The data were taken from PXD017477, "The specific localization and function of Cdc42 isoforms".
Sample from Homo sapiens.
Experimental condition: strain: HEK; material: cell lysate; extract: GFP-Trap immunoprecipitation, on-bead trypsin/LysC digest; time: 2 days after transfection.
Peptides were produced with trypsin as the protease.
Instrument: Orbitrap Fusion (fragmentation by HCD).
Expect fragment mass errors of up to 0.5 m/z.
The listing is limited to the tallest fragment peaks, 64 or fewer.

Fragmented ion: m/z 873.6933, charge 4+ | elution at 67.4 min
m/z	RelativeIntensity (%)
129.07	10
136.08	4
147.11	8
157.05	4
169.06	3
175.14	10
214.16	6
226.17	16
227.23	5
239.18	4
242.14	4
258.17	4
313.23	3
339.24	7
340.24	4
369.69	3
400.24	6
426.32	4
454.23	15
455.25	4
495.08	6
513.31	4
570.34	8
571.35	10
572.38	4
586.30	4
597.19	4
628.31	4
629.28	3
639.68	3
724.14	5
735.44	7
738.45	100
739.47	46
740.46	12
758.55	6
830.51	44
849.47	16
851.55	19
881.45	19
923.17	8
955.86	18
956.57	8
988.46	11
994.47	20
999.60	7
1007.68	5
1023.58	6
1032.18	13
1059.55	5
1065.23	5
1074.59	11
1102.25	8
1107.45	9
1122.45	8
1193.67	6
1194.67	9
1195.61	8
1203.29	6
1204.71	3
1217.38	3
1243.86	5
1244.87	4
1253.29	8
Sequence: SSPQLDPLRKS[Phospho]PTMEQAVQTASAHLPAPAAVGR, probability 75%
Neutral mass: 3490.744 Da
Peak assignments: 147.11 is a2; 175.14 is y1; 214.16 is y2-18; 313.23 is y3-18; 369.69 is y8^2; 400.24 is b4; 426.32 is y9^2; 513.31 is b5; 570.34 is y6; 628.31 is b6; 738.45 is y8; 739.47 is y8 M+1; 849.47 is p-98^4; 851.55 is y9; 881.45 is b24^3; 955.86 is y27^3; 988.46 is y10; 1023.58 is b18^2; 1059.55 is y11; 1102.25 is y22^2